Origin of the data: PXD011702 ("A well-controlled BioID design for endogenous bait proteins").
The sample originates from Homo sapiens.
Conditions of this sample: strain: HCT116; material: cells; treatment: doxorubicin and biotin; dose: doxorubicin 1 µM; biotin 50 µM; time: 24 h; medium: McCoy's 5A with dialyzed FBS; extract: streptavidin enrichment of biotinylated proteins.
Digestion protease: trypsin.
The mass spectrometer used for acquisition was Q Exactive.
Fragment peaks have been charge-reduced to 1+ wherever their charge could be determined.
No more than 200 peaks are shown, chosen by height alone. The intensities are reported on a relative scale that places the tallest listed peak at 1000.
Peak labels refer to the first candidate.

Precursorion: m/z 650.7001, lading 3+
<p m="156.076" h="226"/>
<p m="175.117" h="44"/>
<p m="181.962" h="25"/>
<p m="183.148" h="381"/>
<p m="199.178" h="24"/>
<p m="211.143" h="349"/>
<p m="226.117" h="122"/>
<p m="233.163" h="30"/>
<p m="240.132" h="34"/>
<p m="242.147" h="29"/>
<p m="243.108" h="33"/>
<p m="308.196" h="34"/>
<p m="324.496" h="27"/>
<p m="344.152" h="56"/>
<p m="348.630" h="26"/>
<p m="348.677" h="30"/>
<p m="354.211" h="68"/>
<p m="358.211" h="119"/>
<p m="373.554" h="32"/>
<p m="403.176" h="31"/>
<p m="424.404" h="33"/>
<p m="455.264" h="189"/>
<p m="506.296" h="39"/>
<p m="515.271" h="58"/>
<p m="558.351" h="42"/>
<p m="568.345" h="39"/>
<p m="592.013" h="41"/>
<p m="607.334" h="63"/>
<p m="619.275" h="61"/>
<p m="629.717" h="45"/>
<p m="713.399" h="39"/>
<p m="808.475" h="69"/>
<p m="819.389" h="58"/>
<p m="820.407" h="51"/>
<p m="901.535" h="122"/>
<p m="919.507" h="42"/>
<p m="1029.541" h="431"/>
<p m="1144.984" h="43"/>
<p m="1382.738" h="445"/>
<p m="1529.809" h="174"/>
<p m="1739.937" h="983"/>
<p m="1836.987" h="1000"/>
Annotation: 156.076 (y1 +H); 243.108 (y2 +S); 344.152 (y3 +T); 619.275 (y5 +FQ); 819.389 (y7 +SL); 1029.541 (y9 +PL); 515.271 (y9^2); 1382.738 (y12 +PQK); 1529.809 (y13 +F); 1739.937 (y15 +PL); 1836.987 (y16 +P); 211.143 (b2 +IP); 308.196 (b3 +P); 568.345 (b5 +LF); 183.148 (a2); 226.117 (PQ internal); 354.211 (PQK internal); 358.211 (PLF internal); 455.264 (PPLF internal)
Candidate sequences:
1) IPPLFPQKPLSLFQTSH 0.99
Modified residues: none
Matched intensity: 83%
Backbone bonds with an ion: 11 of 16
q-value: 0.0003
Source protein: Cell cycle and apoptosis regulator protein 2 (CCAR2, Q8N163)